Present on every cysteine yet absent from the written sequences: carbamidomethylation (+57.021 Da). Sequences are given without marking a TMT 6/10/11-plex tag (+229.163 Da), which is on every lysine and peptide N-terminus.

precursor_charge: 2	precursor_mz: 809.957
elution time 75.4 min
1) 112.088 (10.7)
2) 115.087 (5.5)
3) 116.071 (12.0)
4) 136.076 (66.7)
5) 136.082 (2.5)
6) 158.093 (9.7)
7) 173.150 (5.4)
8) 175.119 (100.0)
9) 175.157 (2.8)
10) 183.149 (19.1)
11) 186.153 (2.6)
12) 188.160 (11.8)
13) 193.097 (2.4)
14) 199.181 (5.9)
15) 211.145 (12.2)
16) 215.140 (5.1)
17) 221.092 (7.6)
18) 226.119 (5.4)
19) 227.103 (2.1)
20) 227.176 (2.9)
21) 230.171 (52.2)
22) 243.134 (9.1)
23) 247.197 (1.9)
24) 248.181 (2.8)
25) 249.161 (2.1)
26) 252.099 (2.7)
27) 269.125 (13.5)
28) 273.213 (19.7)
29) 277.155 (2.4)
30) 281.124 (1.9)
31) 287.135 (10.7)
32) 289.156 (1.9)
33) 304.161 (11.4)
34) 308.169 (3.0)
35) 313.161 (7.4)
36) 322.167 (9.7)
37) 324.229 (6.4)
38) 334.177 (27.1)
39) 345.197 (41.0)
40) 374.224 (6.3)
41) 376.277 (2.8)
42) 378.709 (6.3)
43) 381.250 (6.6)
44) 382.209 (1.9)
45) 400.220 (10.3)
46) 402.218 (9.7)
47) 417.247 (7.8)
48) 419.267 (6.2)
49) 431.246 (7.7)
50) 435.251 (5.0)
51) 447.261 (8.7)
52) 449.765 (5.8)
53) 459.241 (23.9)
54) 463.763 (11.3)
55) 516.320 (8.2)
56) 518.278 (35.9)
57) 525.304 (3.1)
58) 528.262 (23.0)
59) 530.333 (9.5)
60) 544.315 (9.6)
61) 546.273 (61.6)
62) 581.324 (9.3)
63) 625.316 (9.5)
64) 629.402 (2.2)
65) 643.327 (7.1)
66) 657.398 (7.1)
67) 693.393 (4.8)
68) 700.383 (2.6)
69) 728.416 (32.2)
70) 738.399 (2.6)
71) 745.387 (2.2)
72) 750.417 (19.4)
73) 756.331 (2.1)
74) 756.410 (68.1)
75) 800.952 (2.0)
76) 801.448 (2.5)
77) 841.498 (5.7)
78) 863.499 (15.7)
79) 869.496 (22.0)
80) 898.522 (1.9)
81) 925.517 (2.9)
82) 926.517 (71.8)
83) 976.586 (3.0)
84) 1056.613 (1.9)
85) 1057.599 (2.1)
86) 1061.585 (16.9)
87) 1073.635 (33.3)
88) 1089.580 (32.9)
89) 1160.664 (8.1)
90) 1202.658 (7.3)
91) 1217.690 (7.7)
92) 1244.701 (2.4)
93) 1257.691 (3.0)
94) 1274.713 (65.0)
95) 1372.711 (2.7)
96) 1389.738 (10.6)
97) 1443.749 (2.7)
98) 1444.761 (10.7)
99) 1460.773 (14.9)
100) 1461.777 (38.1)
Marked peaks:
y1 +R 175.119
y2 +E 304.161
y3 +I 417.247
y4 +I 530.333
y5 +Y 693.393
y6 +G 750.417
y7 +L 863.499
y8 +I 976.586
y9 +P 1073.635
y10 +S 1160.664
y11 +G 1217.690
y12 +G 1274.713
b1 +D 345.197
b2 +G 402.218
b3 +G 459.241
b4 +S 546.273
b5 +P 643.327
b6 +I 756.410
b7 +L 869.496
b8 +G 926.517
b9 +Y 1089.580
b10 +I 1202.658
y1-NH3 158.093
y2-NH3 287.135
y3-NH3 400.220
y9-NH3 1056.613
y12-NH3 1257.691
b4-H2O 528.262
b5-H2O 625.316
b6-H2O 738.399
a2 374.224
a3 431.246
a4 518.278
a6 728.416
a7 841.498
a8 898.522
a9 1061.585
precursor-H2O 2+ 800.952
precursor-NH3 2+ 801.448
int PI-CO 183.149
int GY-CO 193.097
int IL-CO 199.181
int PI 211.145
int IE-CO 215.140
int GY 221.092
int IL 227.176
int IE 243.134
int YI-CO 249.161
int YI 277.155
int PIL 324.229
int LGY 334.177
int PILG 381.250
int ILGY 447.261
int PILGY 544.315
int PILGYI 657.398
imm. R-NH3 112.088
imm. Y 136.076
intact tag 230.171
Match: DGGSPILGYIIER (confidence 99%)
PTMs: only the fixed ones
Elemental formula: C70[13C]4H120N17[15N]O22
Monoisotopic mass: 1617.8929 Da
Intensity explained: 80%
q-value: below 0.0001
Protein match: Titin (Ttn, A2ASS6)
Taxon: Mus musculus
Measured neutral mass: 1617.899 Da

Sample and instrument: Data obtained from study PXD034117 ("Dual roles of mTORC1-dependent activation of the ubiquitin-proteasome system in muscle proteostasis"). Sample species: Mus musculus. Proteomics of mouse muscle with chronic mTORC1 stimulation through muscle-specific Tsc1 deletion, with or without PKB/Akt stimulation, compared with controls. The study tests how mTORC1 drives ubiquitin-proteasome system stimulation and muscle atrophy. Experimental condition: material: skeletal muscle. The enzyme used for digestion was trypsin. The instrument was Q Exactive HF.